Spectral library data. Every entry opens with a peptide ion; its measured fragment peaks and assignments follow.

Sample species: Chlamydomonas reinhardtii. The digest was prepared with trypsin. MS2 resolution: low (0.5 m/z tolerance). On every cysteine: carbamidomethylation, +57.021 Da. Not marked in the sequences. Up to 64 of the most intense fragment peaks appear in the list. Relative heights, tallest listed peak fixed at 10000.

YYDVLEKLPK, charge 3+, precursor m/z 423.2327
135.98  1036 (immonium Y) | 147.08  186 | 171.07  144 | 187.13  149 | 209.96  203 | 211.06  149 | 211.96  252 | 234.73  106
243.32  113 | 244.18  304 (y2+) | 282.18  119 | 299.14  2754 (a2+) | 300.10  456 | 310.05  142 | 327.10  660 (b2+) | 328.15  223
357.28  191 | 364.33  411 (y6++) | 365.19  102 | 377.81  218 | 379.16  109 | 402.26  113 | 402.97  681 | 403.84  155
405.12  984 (y7-H2O++ or y7-NH3++) | 406.03  606 | 407.13  129 | 408.38  1306 | 410.51  229 | 411.32  302 | 413.67  902 (y7++) | 414.46  720
416.52  175 | 417.67  115 | 442.18  261 (b3+) | 462.65  178 | 463.40  155 | 466.89  108 | 471.52  10000 (y8++) | 485.41  213 (y4+)
498.39  107 | 503.45  135 | 513.26  142 | 530.57  102 | 541.32  246 (b4+) | 544.21  108 | 547.67  299 | 548.45  1541
549.47  178 | 552.07  107 | 553.02  7881 (y9++) | 553.94  840 | 572.75  510 | 573.38  350 | 596.39  108 | 597.56  101
614.46  263 (y5+) | 616.36  100 | 620.27  103 | 727.49  297 (y6+)
Confidence: near certain